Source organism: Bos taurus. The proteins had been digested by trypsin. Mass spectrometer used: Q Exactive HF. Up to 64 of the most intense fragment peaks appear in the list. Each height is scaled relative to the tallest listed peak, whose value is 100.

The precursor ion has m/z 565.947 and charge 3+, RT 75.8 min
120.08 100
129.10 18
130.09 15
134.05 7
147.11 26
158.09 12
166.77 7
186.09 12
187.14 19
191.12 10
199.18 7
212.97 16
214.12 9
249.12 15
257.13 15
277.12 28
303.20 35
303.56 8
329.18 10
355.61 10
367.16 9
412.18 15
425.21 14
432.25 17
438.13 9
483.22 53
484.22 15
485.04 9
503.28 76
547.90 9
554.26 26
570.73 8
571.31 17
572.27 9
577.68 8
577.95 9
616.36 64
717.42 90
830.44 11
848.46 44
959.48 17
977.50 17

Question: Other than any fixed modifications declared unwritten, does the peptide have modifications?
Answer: No modifications to list.

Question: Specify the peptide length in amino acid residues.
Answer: Its length is 16 residues.

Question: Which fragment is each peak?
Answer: 147.11 [y1]; 303.20 [y3]; 432.25 [y4]; 503.28 [y5]; 616.36 [y6]; 717.42 [y7]; 848.46 [y8]; 977.50 [y9]; 572.27 [b6]; 129.10 [y1-H2O]; 130.09 [y1-NH3]; 830.44 [y8-H2O]; 412.18 [b4-H2O]; 483.22 [b5-H2O]; 554.26 [b6-H2O]; 158.09 [NA-CO internal]; 186.09 [NA internal]; 214.12 [VN internal]; 249.12 [FE-CO internal]; 257.13 [NAA internal]; 277.12 [FE internal]; 120.08 [immonium F]

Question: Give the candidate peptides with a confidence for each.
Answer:
1. ESVNAAFEMTLAEGVK, 99%

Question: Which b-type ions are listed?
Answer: b6.

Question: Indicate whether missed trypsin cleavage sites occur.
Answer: Missed sites: 0.

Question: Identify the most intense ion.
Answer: You are looking at immonium F at m/z 120.08, which corresponds to the immonium ion of phenylalanine.

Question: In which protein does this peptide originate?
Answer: Enoyl-CoA hydratase, mitochondrial (ECHS1, Q58DM8), residues 242 to 257; the same sequence is also encoded elsewhere (other genes: 1).